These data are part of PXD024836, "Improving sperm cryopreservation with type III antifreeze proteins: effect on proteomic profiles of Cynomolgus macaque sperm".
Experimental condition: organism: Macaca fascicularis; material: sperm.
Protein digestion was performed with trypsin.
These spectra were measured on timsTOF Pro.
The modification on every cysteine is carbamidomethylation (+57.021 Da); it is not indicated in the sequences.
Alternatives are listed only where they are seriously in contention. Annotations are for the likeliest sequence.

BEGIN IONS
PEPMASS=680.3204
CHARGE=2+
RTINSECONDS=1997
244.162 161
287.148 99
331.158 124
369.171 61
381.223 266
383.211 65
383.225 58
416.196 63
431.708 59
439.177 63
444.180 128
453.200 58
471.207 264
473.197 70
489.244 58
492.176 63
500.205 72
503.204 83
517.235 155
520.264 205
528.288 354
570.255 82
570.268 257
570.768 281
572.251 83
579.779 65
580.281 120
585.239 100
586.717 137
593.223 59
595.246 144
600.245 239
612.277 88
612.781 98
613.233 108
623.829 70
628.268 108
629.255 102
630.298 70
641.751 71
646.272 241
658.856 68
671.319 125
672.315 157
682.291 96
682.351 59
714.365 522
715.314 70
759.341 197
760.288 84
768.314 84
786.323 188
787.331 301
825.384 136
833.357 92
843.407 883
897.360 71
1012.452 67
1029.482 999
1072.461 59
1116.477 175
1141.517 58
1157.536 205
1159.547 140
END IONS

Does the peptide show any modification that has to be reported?
No, none.

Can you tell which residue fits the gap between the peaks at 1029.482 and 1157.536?
A gap of 128.054 fits glutamine (Q), residue mass 128.059.

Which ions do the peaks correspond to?
1029.48 y7
843.41 y6
714.37 y5
528.29 y4
570.77 y8-18^2 13C
381.22 y3
471.21 WFH internal
570.27 y8-18^2
646.27 b5
1157.54 y8
1116.48 b8
244.16 y2
517.24 b4
444.18 QWE internal
671.32 parent-18^2
331.16 b3
628.27 b5-18
629.26 b5-17
500.21 b4-17
1012.45 y7-17
489.24 a4

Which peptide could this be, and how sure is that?
TTQWEWFHPK
Match confidence: 0.99
Next best: nothing close

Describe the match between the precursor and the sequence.
Taking 680.3277 as the calculated m/z, the error equals -10.7 ppm.

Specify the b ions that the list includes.
b3, b4, b5 and b8.